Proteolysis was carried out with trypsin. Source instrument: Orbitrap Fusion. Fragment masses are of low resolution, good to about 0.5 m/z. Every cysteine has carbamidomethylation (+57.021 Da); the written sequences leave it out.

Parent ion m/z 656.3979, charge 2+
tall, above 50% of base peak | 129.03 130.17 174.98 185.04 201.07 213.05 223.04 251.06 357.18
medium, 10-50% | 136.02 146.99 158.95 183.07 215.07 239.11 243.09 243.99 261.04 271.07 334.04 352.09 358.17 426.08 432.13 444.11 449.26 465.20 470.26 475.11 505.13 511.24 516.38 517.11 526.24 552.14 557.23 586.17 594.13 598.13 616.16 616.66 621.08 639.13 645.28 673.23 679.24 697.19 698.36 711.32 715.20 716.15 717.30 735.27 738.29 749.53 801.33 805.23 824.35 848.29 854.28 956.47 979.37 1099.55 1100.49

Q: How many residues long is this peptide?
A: Residue count: 12.

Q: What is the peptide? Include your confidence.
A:
1. VIVNEISLSPLK: 0.99

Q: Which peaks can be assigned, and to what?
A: 146.99 -> y1, 357.18 -> y3, 444.11 -> y4, 557.23 -> y5, 1099.55 -> y10, 213.05 -> b2, 426.08 -> b4, 129.03 -> y1-H2O, 243.09 -> y2-NH3, 185.04 -> a2, 358.17 -> y3 M+1

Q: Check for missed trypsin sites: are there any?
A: There are none.

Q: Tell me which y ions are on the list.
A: y1, y3, y4, y5 and y10.